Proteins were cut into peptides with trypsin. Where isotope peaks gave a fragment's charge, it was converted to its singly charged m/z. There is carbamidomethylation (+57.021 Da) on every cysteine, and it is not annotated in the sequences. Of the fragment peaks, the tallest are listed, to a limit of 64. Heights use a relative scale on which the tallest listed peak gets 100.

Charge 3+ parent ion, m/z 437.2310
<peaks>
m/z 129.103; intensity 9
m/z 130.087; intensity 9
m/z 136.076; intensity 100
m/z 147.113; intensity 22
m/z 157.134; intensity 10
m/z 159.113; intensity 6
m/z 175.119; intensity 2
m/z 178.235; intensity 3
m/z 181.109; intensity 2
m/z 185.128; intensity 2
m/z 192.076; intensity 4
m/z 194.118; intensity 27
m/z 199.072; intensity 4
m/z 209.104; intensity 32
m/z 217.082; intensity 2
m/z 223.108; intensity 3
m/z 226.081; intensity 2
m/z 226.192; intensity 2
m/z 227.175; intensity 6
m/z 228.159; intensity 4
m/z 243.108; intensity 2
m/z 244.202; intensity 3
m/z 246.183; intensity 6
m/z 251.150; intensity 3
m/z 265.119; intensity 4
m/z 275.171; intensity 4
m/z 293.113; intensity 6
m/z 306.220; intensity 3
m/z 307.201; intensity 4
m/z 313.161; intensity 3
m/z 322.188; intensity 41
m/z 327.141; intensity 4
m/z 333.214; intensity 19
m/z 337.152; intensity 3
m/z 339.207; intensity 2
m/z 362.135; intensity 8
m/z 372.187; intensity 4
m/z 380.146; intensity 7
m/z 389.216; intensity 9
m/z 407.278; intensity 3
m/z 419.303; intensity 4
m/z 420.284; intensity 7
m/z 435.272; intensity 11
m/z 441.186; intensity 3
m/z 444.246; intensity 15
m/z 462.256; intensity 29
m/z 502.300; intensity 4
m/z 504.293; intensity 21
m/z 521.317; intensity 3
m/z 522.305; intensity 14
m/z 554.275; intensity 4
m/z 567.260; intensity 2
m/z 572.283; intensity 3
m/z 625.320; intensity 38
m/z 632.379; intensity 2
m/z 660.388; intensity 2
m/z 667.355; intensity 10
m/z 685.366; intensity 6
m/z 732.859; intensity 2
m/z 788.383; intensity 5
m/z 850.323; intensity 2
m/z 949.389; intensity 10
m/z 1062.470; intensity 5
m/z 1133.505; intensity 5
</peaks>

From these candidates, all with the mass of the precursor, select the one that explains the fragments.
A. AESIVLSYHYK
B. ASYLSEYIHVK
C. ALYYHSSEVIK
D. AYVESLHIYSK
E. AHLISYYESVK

Candidate E.

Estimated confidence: almost certain, 99%
Fragment annotation:
| m/z | ion |
|---|---|
| 129.103 | y1-18 |
| 130.087 | y1-17 |
| 136.076 | Y immonium |
| 147.113 | y1 |
| 181.109 | a2 |
| 199.072 | internal-ES-18 |
| 209.104 | b2 |
| 217.082 | internal-ES |
| 227.175 | internal-LI |
| 246.183 | y2 |
| 251.150 | internal-HL |
| 265.119 | internal-YE-28 |
| 293.113 | internal-YE |
| 313.161 | y5^2 |
| 322.188 | b3 |
| 333.214 | y3 |
| 362.135 | internal-YES-18 |
| 380.146 | internal-YES |
| 407.278 | a4 |
| 435.272 | b4 |
| 444.246 | y4-18 |
| 462.256 | y4 |
| 504.293 | b5-18 |
| 522.305 | b5 |
| 625.320 | y5 |
| 667.355 | b6-18 |
| 685.366 | b6 |
| 788.383 | y6 |